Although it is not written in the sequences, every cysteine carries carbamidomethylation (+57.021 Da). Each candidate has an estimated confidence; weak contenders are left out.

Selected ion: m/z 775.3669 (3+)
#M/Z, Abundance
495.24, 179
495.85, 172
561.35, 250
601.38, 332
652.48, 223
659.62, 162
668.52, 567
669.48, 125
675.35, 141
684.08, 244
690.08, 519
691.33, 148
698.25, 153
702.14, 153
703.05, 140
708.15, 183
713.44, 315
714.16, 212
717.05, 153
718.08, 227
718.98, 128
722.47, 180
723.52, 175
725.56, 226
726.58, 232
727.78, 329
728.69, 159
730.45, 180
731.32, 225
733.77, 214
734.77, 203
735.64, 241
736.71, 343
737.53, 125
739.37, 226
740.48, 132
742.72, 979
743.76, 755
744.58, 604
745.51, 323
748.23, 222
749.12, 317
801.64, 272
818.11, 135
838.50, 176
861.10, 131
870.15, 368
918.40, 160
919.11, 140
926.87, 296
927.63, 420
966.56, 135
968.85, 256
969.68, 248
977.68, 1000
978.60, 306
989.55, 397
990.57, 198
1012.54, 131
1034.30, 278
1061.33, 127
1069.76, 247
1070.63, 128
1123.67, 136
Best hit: VSALTNHDREPDNGKEEQER
Conf.: secure
Molecular formula: C93H150N32O38; Monoisotopic mass: 2323.0789 Da; Mass error: -0.0 ppm; Protein's organism: Homo sapiens
Marked peaks: {"561.35": "y4", "989.55": "y8", "601.38": "y10 2+", "801.64": "y13 2+", "870.15": "y14 2+", "977.68": "y16 2+", "1034.30": "y17 2+", "1069.76": "y18 2+", "713.44": "y18 3+", "742.72": "y19 3+", "838.50": "b8", "1123.67": "b10", "668.52": "b12 2+", "725.56": "b13 2+", "818.11": "b15 2+", "690.08": "y17 3+ or y5", "990.57": "y8 isotope"}

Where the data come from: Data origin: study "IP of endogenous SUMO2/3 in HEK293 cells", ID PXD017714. The biological material was derived from Homo sapiens. Recorded for this sample: strain: HEK293 Flp-In T-REx; material: cells; genotype: tetracycline-inducible BirA*-glucocorticoid receptor (wild type GR); treatment: vehicle (ethanol); time: 2 h; temperature: 37 °C (no heat shock); extract: SUMO2/3 immunoprecipitation. Peptides were generated by digestion with trypsin. Mass spectrometer: LTQ Orbitrap Elite. Fragmentation method: CID. Fragment tolerance: 0.5 m/z.